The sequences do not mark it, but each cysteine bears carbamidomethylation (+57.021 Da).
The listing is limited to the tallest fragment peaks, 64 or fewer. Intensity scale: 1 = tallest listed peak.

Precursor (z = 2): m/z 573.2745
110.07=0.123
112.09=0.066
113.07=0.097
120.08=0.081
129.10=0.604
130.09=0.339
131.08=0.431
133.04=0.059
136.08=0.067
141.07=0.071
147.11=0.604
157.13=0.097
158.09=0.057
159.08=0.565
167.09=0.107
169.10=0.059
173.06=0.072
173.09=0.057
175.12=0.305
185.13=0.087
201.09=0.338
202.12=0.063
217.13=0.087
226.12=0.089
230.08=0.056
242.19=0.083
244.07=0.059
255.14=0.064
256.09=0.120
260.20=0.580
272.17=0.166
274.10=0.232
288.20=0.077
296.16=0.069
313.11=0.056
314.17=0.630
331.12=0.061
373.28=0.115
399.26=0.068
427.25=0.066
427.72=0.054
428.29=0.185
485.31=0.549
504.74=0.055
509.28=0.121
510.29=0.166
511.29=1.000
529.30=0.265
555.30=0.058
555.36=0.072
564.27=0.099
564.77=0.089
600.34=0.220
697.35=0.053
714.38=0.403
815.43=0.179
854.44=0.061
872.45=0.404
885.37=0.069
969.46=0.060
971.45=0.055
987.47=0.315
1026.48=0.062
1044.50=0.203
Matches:
1. TGDGTNDGPALK - 0.99
Mods: none
Theoretical neutral mass: 1144.5360 Da
Measured neutral mass: 1144.534 Da
Stretches of unproven order: P9-A10
Explained peaks:
y1 147.11
y2 260.20
y4 428.29
y5 485.31
y6 600.34
y7 714.38
y8 815.43
y9 872.45
y10 987.47
y11 1044.50
b2 159.08
b3 274.10
b4 331.12
y1-H2O 129.10
y1-NH3 130.09
y2-H2O 242.19
y7-NH3 697.35
y9-H2O 854.44
y9-H2O++ 427.72
y10-H2O 969.46
y11-H2O 1026.48
b2-H2O 141.07
b3-H2O 256.09
b4-H2O 313.11
a2 131.08
p-H2O++ 564.27
p-NH3++ 564.77
int. AL-CO 157.13
int. PA 169.10
int. GD 173.06
int. AL 185.13
int. GPA 226.12
int. ND 230.08

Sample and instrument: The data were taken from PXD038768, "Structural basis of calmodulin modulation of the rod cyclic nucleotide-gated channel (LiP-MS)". The sample was taken from Bos taurus. The sample: material: rod outer segment membranes. Proteins were proteolysed with trypsin. Fragmentation: HCD; instrument: Orbitrap Exploris 480.